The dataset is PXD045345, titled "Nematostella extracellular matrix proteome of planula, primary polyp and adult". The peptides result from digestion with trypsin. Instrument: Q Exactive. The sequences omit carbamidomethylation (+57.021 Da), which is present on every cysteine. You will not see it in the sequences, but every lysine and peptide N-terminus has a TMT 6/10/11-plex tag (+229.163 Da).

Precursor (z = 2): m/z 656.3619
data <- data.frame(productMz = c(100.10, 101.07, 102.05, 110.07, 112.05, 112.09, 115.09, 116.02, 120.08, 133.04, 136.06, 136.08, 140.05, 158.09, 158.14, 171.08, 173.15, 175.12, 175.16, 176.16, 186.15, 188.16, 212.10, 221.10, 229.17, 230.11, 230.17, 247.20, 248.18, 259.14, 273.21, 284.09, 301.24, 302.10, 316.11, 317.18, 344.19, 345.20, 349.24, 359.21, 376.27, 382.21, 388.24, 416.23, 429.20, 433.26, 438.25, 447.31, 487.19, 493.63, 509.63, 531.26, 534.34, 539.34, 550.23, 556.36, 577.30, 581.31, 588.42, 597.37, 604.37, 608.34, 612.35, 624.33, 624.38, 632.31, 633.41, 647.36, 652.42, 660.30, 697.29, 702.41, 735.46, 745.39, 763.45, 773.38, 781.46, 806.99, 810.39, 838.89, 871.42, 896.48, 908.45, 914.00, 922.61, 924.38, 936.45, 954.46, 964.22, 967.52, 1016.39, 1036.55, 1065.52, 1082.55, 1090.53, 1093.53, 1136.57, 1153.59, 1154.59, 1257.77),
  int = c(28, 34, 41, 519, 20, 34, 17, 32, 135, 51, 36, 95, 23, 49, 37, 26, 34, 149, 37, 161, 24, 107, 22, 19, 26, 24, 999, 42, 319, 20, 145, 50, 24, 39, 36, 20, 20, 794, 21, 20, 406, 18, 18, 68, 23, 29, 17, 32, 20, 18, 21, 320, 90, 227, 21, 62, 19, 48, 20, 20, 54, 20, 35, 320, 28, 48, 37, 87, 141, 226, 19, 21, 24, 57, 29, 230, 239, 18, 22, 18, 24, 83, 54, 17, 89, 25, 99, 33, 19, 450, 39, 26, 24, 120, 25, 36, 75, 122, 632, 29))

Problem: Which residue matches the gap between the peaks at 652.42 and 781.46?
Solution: The gap amounts to 129.04; the matching residue is glutamate (E) at residue mass 129.04.

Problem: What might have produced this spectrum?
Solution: DADELYK, probability 0.99

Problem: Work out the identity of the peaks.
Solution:
Imm-E: 102.05
Imm-Y: 136.08
tag ion: 230.17
internal-ADE: 316.11
b1: 345.20
y1: 376.27
a2: 388.24
b2: 416.23
internal-ADEL: 429.20
b3: 531.26
y2: 539.34
a4: 632.31
parent-H2O++: 647.36
y3: 652.42
b4: 660.30
a5: 745.39
y4-H2O: 763.45
b5: 773.38
y4: 781.46
y5: 896.48
a6: 908.45
b6: 936.45
y6: 967.52

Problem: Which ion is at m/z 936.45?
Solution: The signal at m/z 936.45 corresponds to b6, namely the first 6 residues (DADELY), charge 1+.

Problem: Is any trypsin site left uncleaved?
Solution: None.

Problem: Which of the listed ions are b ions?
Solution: b1, b2, b3, b4, b5 and b6.

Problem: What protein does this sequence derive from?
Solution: Laminin subunit gamma-1 (NEMVEDRAFT_v1g119462, A7SIF3), residues 1246 to 1252.